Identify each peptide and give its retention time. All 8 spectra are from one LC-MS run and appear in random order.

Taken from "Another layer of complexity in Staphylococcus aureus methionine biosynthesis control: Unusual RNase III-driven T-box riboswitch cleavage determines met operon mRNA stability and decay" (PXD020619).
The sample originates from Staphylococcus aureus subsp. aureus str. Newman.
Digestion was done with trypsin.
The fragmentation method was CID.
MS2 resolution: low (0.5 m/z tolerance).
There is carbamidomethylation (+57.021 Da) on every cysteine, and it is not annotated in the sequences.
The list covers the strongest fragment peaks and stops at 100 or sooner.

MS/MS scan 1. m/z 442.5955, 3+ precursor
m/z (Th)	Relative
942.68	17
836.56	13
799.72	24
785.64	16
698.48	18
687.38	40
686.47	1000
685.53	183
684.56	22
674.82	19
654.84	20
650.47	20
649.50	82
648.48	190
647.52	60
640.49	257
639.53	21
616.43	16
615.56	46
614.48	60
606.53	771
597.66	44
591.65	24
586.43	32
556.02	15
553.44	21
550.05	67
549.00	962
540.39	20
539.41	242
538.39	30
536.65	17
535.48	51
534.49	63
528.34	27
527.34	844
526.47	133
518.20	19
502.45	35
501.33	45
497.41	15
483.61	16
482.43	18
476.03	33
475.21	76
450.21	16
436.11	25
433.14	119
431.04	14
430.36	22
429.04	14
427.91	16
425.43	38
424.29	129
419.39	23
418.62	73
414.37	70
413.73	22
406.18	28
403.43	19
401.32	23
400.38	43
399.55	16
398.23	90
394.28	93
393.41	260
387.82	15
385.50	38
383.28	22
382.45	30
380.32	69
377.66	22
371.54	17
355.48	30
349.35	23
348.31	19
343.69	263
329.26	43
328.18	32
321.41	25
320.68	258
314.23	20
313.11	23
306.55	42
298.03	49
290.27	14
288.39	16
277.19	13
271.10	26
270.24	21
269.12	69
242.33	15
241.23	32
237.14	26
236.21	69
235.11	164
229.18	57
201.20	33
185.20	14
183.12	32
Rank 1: R(+10.01)VNFLFGDIVK(+8.01)
Posterior probability: 0.85
Other contenders: R(+10.01)VNFLFGDLVK(+8.01) (0.15)
The sequence fits with Ile and with Leu.
Fragment matches, assuming the first: y6 at 686.47 | b4 at 527.34 | y6(2+) at 343.69 | b5(2+) at 320.68 | b5 at 640.49 | y5 at 539.41 | b3 at 380.32 | y7(2+) at 400.38 | y6 iso1 at 687.38 | b10(2+) at 586.43 | b4 iso1 at 528.34 | y3-18 at 349.35 | y5 iso1 at 540.39
Elution time: 95.8 minutes

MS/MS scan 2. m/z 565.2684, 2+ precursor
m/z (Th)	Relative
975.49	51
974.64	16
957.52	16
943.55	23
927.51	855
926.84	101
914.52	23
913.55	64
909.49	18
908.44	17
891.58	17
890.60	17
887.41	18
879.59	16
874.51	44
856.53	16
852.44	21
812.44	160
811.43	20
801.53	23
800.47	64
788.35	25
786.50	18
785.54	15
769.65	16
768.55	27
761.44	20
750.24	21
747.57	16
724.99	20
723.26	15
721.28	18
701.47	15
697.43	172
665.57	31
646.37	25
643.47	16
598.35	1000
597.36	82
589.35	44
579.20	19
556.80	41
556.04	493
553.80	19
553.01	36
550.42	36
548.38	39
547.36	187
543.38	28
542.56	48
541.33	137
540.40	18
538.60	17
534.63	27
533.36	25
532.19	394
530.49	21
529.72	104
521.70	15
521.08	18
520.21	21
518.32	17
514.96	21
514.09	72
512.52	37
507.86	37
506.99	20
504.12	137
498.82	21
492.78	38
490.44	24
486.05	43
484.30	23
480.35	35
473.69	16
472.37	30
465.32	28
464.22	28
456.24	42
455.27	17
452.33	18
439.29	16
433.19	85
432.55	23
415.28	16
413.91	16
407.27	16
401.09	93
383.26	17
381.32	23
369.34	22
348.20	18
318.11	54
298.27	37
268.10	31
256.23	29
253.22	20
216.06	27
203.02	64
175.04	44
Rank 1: AMDDVGGDITK(+8.01)
Posterior probability: 0.99
Fragment matches: y6 at 598.35 | y9 at 927.51 | prec-18(2+) at 556.04 | b5 at 532.19 | y7 at 697.43 | y8 at 812.44 | y5 at 541.33 | y10(2+) at 529.72 | b4 at 433.19 | b2 at 203.02 | b3 at 318.11 | b10 at 975.49 | a2 at 175.04 | b9 at 874.51 | b6 at 589.35 | y2 at 256.23 | b7 at 646.37 | b5 iso1 at 533.36 | y4 at 484.30 | y3 at 369.34
Elution time: 54.7 minutes

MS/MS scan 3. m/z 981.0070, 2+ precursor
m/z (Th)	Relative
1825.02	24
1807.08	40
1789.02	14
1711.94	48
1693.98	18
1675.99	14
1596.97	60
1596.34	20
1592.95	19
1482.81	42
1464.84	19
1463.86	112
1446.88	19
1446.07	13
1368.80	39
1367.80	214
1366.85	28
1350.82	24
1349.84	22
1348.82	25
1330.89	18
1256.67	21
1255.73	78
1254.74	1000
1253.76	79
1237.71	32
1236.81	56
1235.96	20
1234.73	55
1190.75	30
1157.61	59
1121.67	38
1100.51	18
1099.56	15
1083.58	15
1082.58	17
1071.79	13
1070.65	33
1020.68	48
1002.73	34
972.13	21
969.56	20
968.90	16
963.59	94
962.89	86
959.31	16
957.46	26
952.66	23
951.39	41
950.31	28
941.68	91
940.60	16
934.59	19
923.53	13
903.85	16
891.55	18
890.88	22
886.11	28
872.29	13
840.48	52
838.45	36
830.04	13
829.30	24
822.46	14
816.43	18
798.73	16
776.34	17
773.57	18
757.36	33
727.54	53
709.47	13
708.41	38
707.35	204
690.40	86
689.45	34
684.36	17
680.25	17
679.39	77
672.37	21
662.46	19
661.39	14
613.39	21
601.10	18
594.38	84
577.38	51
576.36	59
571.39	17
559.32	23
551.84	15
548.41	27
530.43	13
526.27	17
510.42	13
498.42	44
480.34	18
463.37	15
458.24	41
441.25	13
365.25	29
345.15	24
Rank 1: K(+8.01)IDNDLPSETLNDETIK(+8.01)
Posterior probability: 0.99
Fragment matches: y11 at 1254.74 | y12 at 1367.80 | b6 at 707.35 | b13 at 1463.86 | y8 at 941.68 | b6-17 at 690.40 | b5 at 594.38 | y11 iso1 at 1255.73 | a6 at 679.39 | y14 at 1596.97 | y10 at 1157.61 | b5-18 at 576.36 | y11-18 at 1236.81 | b11 at 1234.73 | y6 at 727.54 | y7 at 840.48 | b9 at 1020.68 | y15 at 1711.94 | y4 at 498.42 | y13 at 1482.81 | y12 iso1 at 1368.80 | b10 at 1121.67 | b6 iso1 at 708.41 | b6-18 at 689.45 | b9-18 at 1002.73 | y9 at 1070.65 | b3 at 365.25 | b12 at 1348.82 | y16 at 1825.02 | y12-17 at 1350.82 | y5 at 613.39 | prec-18(2+) at 972.13 | y9 iso1 at 1071.79
Elution time: 72.0 minutes

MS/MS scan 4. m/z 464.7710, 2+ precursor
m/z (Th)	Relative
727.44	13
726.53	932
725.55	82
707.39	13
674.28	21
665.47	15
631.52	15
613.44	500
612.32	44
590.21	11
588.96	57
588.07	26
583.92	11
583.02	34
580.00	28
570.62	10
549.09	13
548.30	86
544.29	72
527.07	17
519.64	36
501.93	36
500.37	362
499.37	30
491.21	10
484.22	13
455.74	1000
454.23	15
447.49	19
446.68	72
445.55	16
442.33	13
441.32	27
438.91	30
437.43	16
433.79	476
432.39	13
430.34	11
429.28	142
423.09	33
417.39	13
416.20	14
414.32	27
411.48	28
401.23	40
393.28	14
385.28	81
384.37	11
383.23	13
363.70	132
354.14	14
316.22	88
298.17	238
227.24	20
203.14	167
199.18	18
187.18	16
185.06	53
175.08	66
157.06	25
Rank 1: TTLLDSIR(+10.01)
Posterior probability: 0.99
Fragment matches: prec-18(2+) at 455.74 | y6 at 726.53 | y5 at 613.44 | y4 at 500.37 | b3-18 or y2 at 298.17 | b2 at 203.14 | b4 at 429.28 | y6(2+) at 363.70 | b3 at 316.22 | y3 at 385.28 | b5 at 544.29 | a2 at 175.08 | y7(2+) at 414.32 | y6 iso1 at 727.44 | b4 iso1 at 430.34
Elution time: 83.6 minutes

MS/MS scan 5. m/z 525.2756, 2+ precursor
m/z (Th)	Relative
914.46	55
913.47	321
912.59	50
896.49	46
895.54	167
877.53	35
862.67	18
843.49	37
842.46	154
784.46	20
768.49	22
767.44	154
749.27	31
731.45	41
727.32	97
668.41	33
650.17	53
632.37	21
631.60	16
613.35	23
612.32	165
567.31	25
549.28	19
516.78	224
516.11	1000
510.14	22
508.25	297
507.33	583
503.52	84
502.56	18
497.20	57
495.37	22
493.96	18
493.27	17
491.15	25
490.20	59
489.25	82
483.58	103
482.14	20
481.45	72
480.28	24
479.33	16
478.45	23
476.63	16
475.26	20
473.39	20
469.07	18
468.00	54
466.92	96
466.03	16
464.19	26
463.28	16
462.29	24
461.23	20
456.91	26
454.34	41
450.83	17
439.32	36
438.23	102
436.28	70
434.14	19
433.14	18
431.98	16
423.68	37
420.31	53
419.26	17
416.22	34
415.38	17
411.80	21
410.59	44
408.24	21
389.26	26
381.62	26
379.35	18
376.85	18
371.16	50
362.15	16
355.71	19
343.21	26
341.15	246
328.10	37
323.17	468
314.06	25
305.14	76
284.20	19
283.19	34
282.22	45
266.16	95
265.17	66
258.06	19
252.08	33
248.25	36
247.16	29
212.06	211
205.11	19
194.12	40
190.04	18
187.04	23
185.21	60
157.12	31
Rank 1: K(+8.01)ADDETVQK(+8.01)
Posterior probability: 0.99
Fragment matches: prec-18(2+) at 516.11 | b3 at 323.17 | y8 at 913.47 | b8 at 895.54 | y5 at 612.32 | y7 at 842.46 | b7 at 767.44 | b4 at 438.23 | y6 at 727.32 | y2-17 at 266.16 | b3-18 at 305.14 | y2-18 at 265.17 | y8 iso1 at 914.46 | b4-18 at 420.31 | y7 iso1 at 843.49 | b4 iso1 at 439.32 | b8-18 at 877.53 | y2 at 283.19 | b6 at 668.41 | b5 at 567.31 | y5 iso1 at 613.35 | b7 iso1 at 768.49
Elution time: 12.7 minutes

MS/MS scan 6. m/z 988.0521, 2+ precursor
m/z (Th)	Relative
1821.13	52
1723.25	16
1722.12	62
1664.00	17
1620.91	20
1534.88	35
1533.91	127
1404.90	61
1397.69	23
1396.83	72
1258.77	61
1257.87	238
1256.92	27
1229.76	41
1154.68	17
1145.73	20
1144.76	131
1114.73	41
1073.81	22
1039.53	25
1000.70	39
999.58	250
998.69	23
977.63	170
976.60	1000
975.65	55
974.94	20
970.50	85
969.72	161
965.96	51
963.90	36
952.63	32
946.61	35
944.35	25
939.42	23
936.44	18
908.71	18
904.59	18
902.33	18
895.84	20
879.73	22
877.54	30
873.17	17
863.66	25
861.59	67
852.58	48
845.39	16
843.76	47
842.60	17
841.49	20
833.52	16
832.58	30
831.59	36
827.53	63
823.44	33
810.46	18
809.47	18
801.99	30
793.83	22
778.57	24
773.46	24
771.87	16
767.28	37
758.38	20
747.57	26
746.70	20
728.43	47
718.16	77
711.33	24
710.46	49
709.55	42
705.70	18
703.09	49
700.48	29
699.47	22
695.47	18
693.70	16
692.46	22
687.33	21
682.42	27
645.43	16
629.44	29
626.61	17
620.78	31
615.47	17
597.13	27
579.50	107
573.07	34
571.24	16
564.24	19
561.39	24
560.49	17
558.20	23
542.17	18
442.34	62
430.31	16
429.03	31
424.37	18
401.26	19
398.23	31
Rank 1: VVITR(+10.01)PANDPALFESTVK(+8.01)
Posterior probability: 0.99
Fragment matches: b9 at 976.60 | y9 at 999.58 | b12 at 1257.87 | b9 iso1 at 977.63 | b11 at 1144.76 | b14 at 1533.91 | b5 at 579.50 | y13 at 1396.83 | b8 at 861.59 | y4 at 442.34 | b16 at 1722.12 | b13 at 1404.90 | b12 iso1 at 1258.77 | b17 at 1821.13 | y10 at 1114.73 | y9 iso1 at 1000.70 | y7 at 831.59 | b14 iso1 at 1534.88 | y6-18 at 700.48 | b7 at 747.57 | b5-18 at 561.39 | y13 iso1 at 1397.69 | b10 at 1073.81 | b15 at 1620.91 | b11 iso1 at 1145.73 | b16 iso1 at 1723.25
Elution time: 73.7 minutes

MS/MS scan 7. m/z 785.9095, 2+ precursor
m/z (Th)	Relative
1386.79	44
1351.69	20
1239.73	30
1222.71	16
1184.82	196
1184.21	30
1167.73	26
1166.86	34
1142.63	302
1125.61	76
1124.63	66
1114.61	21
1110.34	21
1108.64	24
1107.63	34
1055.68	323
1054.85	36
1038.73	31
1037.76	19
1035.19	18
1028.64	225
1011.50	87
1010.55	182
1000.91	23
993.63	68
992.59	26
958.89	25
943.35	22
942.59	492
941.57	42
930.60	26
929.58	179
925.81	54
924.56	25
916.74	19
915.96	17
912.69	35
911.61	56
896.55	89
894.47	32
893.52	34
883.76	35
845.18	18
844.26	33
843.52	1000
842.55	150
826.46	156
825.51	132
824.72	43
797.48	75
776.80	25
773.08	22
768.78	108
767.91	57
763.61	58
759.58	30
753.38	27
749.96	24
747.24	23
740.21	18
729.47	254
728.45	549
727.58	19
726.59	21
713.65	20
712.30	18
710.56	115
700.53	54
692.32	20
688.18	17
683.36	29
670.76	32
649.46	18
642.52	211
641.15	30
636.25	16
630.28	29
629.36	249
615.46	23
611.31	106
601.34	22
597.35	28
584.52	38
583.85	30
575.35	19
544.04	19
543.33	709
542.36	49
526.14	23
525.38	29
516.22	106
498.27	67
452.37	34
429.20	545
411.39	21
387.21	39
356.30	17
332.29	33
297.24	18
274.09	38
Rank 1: SGEIELVNSVNPFR(+10.01)
Posterior probability: 0.99
Fragment matches: y7 at 843.52 | y4 at 543.33 | b7 at 728.45 | y3 at 429.20 | y8 at 942.59 | y9 at 1055.68 | b11 at 1142.63 | y6 at 729.47 | b6 at 629.36 | b10 at 1028.64 | y5 at 642.52 | y10 at 1184.82 | b10-18 at 1010.55 | b9 at 929.58 | y7-17 at 826.46 | b8 at 842.55 | b8-17 or y7-18 at 825.51 | b7-18 at 710.56 | b5 at 516.22 | b6-18 at 611.31 | b10-18 iso1 at 1011.50 | b11-17 at 1125.61 | b5-18 at 498.27 | b11-18 at 1124.63 | b9-18 at 911.61 | b13 at 1386.79 | b4 at 387.21 | b3 at 274.09 | b9-18 iso1 at 912.69 | y2 at 332.29 | y9-17 at 1038.73 | b12 at 1239.73 | b6 iso1 at 630.28 | y4-18 at 525.38 | b9 iso1 at 930.60 | y8-18 at 924.56 | a6 at 601.34 | y3-18 at 411.39 | a11 at 1114.61 | b12-17 at 1222.71
Elution time: 114.8 minutes

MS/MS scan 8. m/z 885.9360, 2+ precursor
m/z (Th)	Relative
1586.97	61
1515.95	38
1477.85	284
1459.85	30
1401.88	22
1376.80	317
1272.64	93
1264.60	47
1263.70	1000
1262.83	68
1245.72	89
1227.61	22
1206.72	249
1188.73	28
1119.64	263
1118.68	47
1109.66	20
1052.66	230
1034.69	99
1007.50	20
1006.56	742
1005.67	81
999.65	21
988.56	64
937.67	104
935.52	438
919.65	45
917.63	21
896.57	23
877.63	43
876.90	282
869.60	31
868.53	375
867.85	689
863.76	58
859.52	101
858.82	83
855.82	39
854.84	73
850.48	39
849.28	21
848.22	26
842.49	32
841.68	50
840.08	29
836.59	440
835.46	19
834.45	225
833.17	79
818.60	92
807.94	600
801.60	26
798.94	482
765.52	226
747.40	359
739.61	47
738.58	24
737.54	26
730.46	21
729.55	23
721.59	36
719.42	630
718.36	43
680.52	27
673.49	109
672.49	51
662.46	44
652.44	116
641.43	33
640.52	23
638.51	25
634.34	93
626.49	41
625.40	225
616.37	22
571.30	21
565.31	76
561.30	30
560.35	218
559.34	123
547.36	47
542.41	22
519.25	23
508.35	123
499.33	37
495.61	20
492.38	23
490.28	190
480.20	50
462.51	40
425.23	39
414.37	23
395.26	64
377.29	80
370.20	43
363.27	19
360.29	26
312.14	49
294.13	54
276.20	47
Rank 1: GVHTLGSLATDGYENAR(+10.01)
Posterior probability: 0.99
Fragment matches: y12 at 1263.70 | y9 at 1006.56 | y6 at 719.42 | y15(2+) at 807.94 | b9 at 836.59 | y8 at 935.52 | y13 at 1376.80 | y14 at 1477.85 | prec-18(2+) at 876.90 | y10 at 1119.64 | y11 at 1206.72 | b11 at 1052.66 | b8 at 765.52 | y7 at 834.45 | y10(2+) at 560.35 | b5-18 at 490.28 | b5 at 508.35 | b7 at 652.44 | b10 at 937.67 | b11-18 at 1034.69 | b7-18 at 634.34 | b13 at 1272.64 | b9-18 at 818.60 | y12-18 at 1245.72 | b4-18 at 377.29 | b6 at 565.31 | y9-18 at 988.56 | b4 at 395.26 | b16 at 1586.97 | y12 iso1 at 1264.60 | b3-18 at 276.20 | b6-18 at 547.36 | y14(2+) at 739.61 | b10-18 at 919.65 | y5 at 662.46 | y3 at 370.20 | b15 at 1515.95 | y4 at 499.33 | y14-18 at 1459.85 | y11-18 at 1188.73 | a8 at 737.54 | b14 at 1401.88 | b12 at 1109.66 | y9 iso1 at 1007.50 | y7 iso1 at 835.46
Elution time: 61.6 minutes